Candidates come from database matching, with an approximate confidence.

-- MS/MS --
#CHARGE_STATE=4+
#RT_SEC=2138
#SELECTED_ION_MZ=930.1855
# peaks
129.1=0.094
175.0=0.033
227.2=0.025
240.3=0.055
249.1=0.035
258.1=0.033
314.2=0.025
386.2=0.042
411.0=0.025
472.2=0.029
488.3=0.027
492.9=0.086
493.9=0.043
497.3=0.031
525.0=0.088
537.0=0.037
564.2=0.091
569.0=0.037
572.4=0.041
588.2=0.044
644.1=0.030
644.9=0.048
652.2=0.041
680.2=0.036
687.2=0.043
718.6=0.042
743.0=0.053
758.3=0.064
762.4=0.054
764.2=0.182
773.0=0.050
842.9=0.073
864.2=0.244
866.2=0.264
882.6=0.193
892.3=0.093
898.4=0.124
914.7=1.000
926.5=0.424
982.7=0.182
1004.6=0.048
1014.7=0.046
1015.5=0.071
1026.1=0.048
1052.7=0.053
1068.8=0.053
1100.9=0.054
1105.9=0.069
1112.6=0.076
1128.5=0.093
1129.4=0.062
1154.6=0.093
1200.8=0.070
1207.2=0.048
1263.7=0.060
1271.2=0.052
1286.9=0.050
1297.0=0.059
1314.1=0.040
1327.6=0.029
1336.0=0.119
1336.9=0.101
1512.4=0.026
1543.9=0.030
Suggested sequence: KEKEEEELLPESERPEMLSEQEHM[+15.9949]SISGSSAR
Assignment confidence: 90%
Could also be: KEKEEEELLPESERPEM[+15.9949]LSEQEHMSISGSSAR 5%
Localization is not certain.
Elemental formula: C152H249N43O61S2; Calculated mass: 3716.7145 Da; Backbone bonds with an ion: 12 of 31; Neutral mass: 3716.713 Da; Residues whose order the peaks leave open: K1-E2, E7-L8, P10-E20, H23-M24, S25-I26, S27-A31
Explained peaks (top candidate):
y23 3+ or b14 2+: 864.2
y8: 764.2
y26 3+: 982.7
b22 2+: 1336.0
y30 3+: 1154.6
b9: 1128.5
y6: 564.2
y10 2+: 525.0
b8: 1015.5
b9 isotope: 1129.4
b21 2+: 1271.2
b20 2+: 1207.2
b3: 386.2
y1: 175.0
b2: 258.1
b4-H2O: 497.3
b5: 644.1

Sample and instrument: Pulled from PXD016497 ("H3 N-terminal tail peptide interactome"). organism=Xenopus laevis. Sample details: material: egg extract; extract: biotinylated H3.3 N-terminal tail peptide pull-down, streptavidin beads. Peptides were produced with trypsin as the protease. Mass spectrometer Orbitrap Fusion, fragmentation HCD. Low-resolution MS/MS; allow 0.5 m/z on fragment masses.